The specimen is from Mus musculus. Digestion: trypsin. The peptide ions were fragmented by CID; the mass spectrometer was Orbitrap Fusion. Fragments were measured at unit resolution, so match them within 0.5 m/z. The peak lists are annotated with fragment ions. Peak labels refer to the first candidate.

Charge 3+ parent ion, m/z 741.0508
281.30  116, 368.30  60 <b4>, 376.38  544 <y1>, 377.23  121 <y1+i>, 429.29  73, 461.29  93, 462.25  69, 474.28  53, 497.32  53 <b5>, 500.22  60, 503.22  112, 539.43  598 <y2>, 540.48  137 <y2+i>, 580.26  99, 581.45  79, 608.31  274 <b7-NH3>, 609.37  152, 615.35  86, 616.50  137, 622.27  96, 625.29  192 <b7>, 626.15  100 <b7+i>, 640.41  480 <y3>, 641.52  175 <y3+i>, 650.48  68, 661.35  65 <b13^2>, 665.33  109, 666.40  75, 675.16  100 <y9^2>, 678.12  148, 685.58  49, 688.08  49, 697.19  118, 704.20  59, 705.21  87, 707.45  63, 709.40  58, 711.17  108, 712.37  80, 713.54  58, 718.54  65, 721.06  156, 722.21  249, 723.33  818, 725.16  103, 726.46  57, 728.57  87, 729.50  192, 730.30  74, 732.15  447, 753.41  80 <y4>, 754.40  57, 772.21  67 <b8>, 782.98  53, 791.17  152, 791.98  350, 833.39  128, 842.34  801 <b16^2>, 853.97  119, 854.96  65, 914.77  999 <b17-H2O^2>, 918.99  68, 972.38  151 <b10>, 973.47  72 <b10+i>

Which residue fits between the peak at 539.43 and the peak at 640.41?
Subtraction gives 100.98, which matches the residue mass of threonine (T) (101.05).

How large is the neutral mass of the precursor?
2220.131 Da, from (m/z − 1.00728) × 3.

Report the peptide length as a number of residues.
18 amino acid residues.

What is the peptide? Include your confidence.
1. NGPVEGAFTVFSDFLTYK[TMT6plex]: firm, 99%

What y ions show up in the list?
y1, y2, y3, y4 and y9.

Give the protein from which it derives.
Cathepsin B (Ctsb, P10605), residues 246 to 263.

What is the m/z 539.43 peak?
That peak, m/z 539.43, is y2: the last 2 residues (YK), charge 1+.